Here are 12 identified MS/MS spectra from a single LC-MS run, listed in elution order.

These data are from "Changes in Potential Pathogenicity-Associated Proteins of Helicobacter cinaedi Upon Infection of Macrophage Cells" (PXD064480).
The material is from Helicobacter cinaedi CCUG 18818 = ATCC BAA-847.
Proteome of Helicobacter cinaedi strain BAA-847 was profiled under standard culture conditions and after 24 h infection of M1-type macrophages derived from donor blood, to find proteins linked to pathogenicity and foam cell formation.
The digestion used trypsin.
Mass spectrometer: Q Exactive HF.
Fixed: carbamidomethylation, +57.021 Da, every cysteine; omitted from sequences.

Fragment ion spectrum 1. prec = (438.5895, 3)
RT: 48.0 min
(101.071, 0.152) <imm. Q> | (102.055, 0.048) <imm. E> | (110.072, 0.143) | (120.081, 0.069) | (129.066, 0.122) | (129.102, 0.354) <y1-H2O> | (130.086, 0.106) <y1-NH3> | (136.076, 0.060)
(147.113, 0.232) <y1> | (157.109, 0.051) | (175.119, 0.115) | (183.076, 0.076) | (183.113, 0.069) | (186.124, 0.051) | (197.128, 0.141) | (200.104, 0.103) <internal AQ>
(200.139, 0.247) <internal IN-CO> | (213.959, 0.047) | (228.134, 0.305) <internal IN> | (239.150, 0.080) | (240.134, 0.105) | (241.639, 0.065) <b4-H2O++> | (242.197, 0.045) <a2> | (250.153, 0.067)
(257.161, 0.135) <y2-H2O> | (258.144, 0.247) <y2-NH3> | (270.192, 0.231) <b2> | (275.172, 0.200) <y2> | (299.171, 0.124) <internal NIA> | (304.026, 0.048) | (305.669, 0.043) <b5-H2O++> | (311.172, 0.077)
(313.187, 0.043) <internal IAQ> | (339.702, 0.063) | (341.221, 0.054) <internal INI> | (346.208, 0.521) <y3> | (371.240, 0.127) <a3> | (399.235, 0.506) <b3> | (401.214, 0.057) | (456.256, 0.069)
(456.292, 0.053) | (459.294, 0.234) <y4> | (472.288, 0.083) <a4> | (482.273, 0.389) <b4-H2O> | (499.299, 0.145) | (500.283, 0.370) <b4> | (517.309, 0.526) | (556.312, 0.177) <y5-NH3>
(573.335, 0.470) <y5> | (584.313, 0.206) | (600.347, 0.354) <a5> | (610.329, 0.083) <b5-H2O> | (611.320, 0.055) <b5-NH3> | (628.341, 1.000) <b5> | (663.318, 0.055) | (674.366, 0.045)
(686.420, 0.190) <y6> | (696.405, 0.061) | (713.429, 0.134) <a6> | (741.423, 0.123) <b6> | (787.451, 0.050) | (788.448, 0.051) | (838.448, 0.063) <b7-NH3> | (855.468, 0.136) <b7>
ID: RLETQINIAQK (confident)
Modified residues: none
Intensity explained: 74%
Bonds covered: 9 of 10
Observed mass: 1312.747 Da

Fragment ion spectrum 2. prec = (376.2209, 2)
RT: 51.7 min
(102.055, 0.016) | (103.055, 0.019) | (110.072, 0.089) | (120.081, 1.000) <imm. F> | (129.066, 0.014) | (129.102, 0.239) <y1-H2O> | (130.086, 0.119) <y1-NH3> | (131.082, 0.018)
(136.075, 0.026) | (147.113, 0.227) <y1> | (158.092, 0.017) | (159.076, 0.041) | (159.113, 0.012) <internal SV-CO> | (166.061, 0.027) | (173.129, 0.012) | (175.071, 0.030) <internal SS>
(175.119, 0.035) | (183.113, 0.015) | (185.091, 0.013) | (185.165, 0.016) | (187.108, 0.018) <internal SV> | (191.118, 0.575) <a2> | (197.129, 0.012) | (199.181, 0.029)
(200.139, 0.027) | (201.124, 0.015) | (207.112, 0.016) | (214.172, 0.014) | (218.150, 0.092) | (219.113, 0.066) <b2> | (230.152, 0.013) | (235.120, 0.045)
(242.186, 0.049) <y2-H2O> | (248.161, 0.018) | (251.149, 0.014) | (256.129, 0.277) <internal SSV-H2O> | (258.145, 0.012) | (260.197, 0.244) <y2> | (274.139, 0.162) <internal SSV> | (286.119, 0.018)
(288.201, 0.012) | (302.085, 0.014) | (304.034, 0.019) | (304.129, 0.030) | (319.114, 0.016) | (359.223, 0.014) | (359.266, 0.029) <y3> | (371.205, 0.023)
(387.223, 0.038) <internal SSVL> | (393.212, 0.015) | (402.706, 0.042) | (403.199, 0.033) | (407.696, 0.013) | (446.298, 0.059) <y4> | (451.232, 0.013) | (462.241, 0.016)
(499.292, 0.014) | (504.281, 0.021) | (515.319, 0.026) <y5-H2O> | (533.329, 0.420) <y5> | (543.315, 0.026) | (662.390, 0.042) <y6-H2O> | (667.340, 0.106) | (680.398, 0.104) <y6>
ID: AFSSVLK (confident)
Modified residues: none
Intensity explained: 77%
Bonds covered: 6 of 6
Observed mass: 750.427 Da

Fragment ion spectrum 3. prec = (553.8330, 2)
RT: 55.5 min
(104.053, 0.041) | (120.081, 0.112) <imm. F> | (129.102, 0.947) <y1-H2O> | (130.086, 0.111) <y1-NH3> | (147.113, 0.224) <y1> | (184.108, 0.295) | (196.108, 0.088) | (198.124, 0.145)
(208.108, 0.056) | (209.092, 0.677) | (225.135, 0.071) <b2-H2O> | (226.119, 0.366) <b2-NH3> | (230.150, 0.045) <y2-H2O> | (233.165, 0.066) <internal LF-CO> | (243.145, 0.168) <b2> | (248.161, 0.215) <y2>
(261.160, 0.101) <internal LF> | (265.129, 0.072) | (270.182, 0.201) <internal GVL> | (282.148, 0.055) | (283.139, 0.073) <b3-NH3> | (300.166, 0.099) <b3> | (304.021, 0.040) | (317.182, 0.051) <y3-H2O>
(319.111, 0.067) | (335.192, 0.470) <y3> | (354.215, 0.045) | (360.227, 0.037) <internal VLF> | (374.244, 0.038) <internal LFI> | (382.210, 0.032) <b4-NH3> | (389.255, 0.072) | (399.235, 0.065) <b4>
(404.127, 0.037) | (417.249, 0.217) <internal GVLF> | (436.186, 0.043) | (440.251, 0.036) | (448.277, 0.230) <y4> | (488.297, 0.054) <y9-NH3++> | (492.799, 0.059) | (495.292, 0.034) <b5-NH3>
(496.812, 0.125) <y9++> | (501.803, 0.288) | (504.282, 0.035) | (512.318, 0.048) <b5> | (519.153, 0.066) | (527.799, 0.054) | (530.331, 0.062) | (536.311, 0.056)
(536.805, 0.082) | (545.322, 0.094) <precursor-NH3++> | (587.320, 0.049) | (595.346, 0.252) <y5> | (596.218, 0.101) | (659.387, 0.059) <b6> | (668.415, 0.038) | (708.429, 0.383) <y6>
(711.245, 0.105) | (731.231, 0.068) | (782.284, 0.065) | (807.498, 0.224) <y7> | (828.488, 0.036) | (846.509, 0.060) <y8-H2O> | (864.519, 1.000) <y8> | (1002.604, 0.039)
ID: NKGVLFISTK (confident)
Modified residues: none
Intensity explained: 68%
Bonds covered: 9 of 9
Observed mass: 1105.651 Da

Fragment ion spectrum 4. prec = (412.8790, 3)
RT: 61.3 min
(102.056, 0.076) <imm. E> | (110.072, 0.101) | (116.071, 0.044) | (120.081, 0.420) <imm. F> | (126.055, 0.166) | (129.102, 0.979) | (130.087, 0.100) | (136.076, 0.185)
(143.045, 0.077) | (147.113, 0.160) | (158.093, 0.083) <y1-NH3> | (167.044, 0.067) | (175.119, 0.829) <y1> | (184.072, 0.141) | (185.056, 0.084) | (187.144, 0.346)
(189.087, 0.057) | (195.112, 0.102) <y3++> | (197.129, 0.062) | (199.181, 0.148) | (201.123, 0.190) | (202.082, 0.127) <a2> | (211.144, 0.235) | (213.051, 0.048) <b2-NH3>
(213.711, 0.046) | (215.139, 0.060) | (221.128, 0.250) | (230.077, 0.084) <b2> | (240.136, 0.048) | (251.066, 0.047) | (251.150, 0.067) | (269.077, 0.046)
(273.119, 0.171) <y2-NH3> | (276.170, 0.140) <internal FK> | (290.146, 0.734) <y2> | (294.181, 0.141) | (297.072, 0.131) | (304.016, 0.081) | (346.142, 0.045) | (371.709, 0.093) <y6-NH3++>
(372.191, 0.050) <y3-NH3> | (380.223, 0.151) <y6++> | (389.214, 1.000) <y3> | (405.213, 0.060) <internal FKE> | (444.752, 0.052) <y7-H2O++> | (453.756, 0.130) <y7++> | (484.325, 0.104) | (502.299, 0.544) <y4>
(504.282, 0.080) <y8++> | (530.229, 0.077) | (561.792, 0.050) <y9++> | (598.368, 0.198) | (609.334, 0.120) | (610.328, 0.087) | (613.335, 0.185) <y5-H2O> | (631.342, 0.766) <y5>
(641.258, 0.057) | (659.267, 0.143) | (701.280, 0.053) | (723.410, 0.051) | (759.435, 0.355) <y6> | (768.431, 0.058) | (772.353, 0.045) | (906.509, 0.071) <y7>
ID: NDTFKELVDR (confident)
Modified residues: none
Intensity explained: 56%
Bonds covered: 9 of 9
Observed mass: 1235.615 Da

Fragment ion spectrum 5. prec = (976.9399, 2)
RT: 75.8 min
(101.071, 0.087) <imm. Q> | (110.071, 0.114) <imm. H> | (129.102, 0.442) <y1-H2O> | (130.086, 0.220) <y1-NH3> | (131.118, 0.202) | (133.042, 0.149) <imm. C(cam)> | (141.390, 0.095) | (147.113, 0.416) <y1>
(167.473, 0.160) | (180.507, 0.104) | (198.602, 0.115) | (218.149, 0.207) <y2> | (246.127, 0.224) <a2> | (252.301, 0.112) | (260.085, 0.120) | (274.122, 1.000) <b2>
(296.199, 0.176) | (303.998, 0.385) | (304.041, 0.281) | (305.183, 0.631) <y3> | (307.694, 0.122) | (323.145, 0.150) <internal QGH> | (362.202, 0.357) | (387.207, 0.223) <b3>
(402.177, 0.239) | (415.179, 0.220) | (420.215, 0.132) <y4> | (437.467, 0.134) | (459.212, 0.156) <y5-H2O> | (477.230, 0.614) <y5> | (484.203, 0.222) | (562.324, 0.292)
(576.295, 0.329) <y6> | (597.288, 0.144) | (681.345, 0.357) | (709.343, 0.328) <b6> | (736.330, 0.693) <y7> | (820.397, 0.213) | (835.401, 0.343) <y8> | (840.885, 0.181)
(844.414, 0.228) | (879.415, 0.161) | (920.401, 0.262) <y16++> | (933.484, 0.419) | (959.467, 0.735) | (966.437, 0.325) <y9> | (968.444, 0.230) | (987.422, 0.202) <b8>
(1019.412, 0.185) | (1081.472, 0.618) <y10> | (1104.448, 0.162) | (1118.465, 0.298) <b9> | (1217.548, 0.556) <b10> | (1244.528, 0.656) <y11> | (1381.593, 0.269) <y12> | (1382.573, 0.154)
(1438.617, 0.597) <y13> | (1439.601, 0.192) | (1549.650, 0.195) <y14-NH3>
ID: ICLQGHYDMVCVGDSAK (confident)
Modified residues: only the fixed ones
Intensity explained: 61%
Bonds covered: 16 of 16
Observed mass: 1951.865 Da

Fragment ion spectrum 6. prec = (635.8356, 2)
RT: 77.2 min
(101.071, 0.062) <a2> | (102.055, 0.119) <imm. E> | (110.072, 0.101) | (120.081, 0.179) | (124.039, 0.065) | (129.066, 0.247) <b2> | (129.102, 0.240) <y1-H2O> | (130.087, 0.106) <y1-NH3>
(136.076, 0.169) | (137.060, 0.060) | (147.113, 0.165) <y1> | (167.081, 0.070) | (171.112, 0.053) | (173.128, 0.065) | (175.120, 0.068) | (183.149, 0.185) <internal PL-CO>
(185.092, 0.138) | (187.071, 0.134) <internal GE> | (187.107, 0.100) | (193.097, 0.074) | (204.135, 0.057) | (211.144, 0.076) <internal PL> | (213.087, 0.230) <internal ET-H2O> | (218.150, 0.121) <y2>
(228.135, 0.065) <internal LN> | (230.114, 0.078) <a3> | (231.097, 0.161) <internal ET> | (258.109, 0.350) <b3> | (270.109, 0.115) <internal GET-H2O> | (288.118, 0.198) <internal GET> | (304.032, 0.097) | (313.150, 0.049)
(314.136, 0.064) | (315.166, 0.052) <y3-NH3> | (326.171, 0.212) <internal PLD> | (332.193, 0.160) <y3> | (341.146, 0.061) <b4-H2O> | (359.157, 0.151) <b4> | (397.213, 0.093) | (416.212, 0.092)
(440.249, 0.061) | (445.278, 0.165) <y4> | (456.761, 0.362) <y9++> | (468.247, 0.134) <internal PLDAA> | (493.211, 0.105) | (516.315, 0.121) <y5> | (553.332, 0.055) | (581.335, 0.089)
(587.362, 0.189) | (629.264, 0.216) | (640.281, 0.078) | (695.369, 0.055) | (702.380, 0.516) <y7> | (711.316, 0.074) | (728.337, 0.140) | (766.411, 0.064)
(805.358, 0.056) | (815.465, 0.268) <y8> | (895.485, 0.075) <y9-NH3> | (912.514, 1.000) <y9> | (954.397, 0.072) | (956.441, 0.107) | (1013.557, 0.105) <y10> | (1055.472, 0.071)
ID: AGETPLDAALNAK (confident)
Modified residues: none
Intensity explained: 67%
Bonds covered: 10 of 12
Observed mass: 1269.657 Da

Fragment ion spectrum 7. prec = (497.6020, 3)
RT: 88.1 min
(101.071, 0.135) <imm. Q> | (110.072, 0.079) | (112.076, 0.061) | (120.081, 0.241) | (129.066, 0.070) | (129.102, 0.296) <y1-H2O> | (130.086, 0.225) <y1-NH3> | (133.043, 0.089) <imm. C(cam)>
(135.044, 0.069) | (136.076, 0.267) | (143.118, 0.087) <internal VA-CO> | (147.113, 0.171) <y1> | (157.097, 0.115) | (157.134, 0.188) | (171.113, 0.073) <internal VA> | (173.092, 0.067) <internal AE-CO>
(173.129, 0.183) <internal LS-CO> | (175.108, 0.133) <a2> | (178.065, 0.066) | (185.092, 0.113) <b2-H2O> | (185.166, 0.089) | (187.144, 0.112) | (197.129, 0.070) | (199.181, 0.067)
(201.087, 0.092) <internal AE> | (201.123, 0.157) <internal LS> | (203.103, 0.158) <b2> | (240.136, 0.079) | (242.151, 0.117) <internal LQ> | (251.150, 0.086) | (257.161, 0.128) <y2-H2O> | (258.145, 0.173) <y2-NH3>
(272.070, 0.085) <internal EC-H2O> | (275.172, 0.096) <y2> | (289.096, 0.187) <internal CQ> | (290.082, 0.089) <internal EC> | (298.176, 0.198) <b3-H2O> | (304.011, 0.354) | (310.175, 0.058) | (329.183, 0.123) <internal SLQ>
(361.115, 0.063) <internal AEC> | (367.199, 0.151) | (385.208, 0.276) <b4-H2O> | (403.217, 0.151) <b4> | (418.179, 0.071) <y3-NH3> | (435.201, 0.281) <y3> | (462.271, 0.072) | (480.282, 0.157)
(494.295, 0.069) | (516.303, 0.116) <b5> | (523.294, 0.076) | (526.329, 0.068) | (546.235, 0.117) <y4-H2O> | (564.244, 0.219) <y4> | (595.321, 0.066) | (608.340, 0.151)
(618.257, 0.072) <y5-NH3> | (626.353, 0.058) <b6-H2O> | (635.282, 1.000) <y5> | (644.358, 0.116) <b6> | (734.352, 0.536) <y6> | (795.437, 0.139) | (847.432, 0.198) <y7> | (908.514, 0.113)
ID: TTLSLQIVAECQK (confident)
Modified residues: only the fixed ones
Intensity explained: 67%
Bonds covered: 10 of 12
Observed mass: 1489.784 Da

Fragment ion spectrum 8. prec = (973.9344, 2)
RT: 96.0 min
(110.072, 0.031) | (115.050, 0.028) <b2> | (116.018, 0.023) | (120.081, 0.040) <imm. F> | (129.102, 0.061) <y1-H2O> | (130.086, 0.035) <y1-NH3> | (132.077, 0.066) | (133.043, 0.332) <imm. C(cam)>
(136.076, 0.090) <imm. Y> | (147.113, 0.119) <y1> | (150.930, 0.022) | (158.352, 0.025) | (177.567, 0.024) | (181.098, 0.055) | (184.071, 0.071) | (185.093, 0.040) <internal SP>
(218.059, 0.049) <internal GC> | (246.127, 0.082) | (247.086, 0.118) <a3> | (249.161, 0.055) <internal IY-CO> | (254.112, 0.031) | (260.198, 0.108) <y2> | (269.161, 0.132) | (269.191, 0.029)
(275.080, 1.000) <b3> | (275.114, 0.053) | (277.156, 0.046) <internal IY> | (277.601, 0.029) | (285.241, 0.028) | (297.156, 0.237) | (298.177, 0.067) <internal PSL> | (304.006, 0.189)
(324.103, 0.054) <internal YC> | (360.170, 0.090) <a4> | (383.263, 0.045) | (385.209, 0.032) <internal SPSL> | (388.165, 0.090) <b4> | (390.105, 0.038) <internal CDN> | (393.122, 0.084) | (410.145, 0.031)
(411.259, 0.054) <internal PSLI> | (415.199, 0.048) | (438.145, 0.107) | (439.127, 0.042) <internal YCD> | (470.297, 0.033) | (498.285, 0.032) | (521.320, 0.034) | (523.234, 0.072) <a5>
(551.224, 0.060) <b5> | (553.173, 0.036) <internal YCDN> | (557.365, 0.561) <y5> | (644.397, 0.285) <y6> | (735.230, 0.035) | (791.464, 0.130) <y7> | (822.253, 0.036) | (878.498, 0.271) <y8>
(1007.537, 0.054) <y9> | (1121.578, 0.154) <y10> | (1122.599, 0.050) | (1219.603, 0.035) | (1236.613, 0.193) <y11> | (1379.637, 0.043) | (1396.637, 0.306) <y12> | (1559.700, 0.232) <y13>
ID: GGCIYCDNESFSPSLIK (confident)
Modified residues: only the fixed ones
Intensity explained: 74%
Bonds covered: 13 of 16
Observed mass: 1945.854 Da

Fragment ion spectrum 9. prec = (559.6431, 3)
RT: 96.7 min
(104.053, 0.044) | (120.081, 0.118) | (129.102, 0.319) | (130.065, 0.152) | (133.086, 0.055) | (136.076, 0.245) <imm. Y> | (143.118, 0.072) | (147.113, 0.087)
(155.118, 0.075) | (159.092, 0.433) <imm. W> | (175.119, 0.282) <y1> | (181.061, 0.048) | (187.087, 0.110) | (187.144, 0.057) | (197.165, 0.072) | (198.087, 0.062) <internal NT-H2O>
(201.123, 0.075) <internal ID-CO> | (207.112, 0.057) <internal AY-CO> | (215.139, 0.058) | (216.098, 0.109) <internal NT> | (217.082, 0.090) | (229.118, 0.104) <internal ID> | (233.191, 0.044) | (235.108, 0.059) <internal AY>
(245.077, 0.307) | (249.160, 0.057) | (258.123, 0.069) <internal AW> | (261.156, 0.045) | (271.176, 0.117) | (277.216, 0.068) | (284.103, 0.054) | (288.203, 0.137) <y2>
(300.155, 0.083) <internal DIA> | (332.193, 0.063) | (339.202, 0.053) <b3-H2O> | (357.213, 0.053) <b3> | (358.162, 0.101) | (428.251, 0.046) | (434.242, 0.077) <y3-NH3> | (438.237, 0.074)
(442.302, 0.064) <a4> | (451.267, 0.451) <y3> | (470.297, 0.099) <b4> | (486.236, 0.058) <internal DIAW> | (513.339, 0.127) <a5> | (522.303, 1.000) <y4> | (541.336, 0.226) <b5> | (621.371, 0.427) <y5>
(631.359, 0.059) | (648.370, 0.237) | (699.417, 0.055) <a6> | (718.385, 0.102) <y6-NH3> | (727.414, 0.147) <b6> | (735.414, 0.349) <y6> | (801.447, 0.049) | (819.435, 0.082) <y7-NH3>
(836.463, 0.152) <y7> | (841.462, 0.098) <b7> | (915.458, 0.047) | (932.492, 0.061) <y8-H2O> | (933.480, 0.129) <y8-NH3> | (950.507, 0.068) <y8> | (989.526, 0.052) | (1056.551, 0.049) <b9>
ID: KIDIAWNTNVAYIR (confident)
Modified residues: none
Intensity explained: 67%
Bonds covered: 11 of 13
Observed mass: 1675.907 Da

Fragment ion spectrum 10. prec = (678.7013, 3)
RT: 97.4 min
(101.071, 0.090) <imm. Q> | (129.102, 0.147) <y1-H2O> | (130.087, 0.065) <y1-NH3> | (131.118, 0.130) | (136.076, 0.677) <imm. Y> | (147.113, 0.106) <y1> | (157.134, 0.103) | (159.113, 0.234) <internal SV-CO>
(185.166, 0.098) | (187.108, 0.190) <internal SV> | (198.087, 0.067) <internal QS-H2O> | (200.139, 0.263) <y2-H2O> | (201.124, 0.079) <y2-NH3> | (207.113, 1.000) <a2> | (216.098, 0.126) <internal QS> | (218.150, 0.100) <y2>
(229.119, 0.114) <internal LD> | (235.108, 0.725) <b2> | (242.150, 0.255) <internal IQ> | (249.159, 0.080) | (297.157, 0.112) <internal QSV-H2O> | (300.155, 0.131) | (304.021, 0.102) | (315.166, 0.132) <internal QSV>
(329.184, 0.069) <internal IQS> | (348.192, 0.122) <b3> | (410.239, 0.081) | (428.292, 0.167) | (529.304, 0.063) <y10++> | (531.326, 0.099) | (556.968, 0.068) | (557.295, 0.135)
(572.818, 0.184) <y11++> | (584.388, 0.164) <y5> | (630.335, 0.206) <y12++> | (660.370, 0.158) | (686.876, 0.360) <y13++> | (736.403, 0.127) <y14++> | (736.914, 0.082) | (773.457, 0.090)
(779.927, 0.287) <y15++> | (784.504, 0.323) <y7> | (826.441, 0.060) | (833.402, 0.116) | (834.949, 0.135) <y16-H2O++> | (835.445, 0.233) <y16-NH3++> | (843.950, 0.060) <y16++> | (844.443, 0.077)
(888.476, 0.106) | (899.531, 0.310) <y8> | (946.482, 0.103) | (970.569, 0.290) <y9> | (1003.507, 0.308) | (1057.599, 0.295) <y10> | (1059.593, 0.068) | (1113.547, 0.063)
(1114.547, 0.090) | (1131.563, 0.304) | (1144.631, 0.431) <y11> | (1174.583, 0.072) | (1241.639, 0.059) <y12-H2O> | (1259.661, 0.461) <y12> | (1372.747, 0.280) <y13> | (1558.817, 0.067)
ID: AYIQSVLDSSADSIRPIAK (confident)
Modified residues: none
Intensity explained: 75%
Bonds covered: 14 of 18
Observed mass: 2033.082 Da

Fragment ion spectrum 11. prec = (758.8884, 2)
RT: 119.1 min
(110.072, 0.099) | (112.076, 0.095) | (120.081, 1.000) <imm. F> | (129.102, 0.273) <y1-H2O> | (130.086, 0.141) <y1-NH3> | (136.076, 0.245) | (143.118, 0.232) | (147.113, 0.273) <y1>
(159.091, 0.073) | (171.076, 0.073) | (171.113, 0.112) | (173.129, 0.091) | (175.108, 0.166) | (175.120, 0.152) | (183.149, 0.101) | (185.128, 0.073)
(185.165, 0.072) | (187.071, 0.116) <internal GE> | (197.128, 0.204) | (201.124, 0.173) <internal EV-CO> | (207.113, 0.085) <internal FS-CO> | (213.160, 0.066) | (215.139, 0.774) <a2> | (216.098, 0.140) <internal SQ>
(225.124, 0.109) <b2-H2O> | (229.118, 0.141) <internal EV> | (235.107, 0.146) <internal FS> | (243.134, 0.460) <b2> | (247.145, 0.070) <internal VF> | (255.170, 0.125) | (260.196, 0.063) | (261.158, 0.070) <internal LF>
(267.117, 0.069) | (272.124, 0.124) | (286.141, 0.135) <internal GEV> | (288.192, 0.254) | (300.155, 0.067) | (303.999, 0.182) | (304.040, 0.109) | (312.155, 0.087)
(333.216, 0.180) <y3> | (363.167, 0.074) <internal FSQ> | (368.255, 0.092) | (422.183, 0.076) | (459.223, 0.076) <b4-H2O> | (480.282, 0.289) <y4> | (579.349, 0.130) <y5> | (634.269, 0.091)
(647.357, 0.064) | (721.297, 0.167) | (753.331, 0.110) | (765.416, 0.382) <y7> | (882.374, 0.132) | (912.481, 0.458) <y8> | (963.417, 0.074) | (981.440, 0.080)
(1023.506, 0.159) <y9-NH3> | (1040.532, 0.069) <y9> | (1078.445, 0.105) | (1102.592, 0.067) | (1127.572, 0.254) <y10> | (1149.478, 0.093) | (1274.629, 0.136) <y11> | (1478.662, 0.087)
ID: ELFSQFGEVFSVK (confident)
Modified residues: none
Intensity explained: 60%
Bonds covered: 9 of 12
Observed mass: 1515.762 Da

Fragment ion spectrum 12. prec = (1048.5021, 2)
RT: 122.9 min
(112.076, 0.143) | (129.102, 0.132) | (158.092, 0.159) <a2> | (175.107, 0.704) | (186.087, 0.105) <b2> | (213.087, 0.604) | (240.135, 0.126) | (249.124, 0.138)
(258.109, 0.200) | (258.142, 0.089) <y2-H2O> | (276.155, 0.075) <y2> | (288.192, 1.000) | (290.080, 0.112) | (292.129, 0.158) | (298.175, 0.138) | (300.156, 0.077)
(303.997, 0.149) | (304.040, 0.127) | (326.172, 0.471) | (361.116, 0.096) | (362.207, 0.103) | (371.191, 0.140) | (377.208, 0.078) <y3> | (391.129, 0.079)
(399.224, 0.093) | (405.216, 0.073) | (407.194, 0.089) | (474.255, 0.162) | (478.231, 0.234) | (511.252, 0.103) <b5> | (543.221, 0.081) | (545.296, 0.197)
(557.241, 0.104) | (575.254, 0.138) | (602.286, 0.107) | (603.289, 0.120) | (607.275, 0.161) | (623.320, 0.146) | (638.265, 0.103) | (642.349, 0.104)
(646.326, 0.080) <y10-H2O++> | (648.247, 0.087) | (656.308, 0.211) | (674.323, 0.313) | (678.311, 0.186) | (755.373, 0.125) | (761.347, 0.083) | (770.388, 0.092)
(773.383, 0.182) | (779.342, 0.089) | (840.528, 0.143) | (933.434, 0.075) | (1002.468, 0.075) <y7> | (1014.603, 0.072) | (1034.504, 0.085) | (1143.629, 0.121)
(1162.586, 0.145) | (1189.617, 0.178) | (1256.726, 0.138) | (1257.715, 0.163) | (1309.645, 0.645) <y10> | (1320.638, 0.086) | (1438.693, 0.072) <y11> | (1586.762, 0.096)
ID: NAPDIFEPPIWEFYTKE (probable)
Modified residues: none
Intensity explained: 14%
Bonds covered: 7 of 16
Observed mass: 2094.990 Da